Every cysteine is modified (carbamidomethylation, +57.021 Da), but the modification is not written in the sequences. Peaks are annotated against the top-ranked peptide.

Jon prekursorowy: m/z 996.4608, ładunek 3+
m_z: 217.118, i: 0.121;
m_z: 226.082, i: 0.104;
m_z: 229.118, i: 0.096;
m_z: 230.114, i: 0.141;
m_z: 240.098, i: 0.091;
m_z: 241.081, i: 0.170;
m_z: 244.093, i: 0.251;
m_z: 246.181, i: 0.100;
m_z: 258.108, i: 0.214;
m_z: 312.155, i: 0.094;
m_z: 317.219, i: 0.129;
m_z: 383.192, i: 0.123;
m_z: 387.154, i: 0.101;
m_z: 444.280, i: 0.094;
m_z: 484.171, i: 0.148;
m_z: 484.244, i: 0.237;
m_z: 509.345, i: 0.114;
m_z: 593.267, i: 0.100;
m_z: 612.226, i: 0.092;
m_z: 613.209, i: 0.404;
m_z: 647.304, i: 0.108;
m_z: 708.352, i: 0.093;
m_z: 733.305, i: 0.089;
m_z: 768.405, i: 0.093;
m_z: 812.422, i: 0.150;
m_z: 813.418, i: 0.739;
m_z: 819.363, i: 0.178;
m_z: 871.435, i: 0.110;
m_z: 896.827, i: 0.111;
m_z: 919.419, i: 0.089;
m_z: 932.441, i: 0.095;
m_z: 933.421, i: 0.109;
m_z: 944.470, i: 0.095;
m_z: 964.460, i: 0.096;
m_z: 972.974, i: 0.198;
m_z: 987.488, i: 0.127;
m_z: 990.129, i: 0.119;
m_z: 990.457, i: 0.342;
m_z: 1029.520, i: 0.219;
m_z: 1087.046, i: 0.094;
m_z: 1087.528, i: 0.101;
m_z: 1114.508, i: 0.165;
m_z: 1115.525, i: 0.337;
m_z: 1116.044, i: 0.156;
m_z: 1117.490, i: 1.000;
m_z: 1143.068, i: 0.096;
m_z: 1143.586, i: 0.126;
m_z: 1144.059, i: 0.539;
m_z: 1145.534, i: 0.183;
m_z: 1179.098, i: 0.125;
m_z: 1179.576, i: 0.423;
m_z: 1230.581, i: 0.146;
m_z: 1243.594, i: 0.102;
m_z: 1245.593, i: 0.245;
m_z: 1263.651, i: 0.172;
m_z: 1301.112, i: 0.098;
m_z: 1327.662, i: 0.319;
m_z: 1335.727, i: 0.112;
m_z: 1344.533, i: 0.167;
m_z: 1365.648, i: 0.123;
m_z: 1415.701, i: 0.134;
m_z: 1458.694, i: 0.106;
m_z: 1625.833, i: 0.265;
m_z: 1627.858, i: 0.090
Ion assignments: 593.267 -> y4, 819.363 -> y6 +PE, 933.421 -> y7 +N, 1117.490 -> y9 +PS, 1245.593 -> y10 +K, 1415.701 -> y12 +GL, 708.352 -> y12 2+, 1625.833 -> y14 +PL, 813.418 -> y14 2+, 944.470 -> y16 2+ +FD, 972.974 -> y17 2+ +G, 1029.520 -> y18 2+ +L, 1087.046 -> y19 2+ +D, 1115.525 -> y20 2+ +G, 1144.059 -> y21 2+ +G, 1179.576 -> y22 2+ +A, 1301.112 -> y24 2+ +NE, 1365.648 -> y25 2+ +E, 258.108 -> b2 +QE, 387.154 -> b3 +E, 964.460 -> y17-NH3 2+, 240.098 -> b2-H2O, 241.081 -> b2-NH3, 484.171 -> b4-NH3, 612.226 -> b5-H2O, 613.209 -> b5-NH3, 1344.533 -> b13-H2O, 230.114 -> a2, 990.457 -> p-H2O 3+, 226.082 -> internal EN-H2O, 229.118 -> internal DL, 244.093 -> internal EN, 383.192 -> internal DPLG, 509.345 -> internal PLGLK
Best match: QEENEAGGDLGFDPLGLKPSNPESW[Oxidation]ER
Conf.: medium
Other candidates: -

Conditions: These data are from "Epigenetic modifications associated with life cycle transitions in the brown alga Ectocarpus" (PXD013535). The sample was sourced from Ectocarpus siliculosus. The study surveys histone post-translational modifications in the brown alga Ectocarpus by mass spectrometry of gel-purified histones. It combines this census with ChIP-seq and RNA-seq of sporophyte and gametophyte generations to relate histone marks to generation-biased gene expression. The deposited runs are identification runs. Recorded for this sample: strain: Ec32; material: histones from isolated nuclei; extract: acid-extracted histones, SDS-PAGE gel band, protease digest. Peptides were generated by digestion with trypsin. Peptides were fragmented with HCD and the spectra were recorded on Q Exactive HF-X.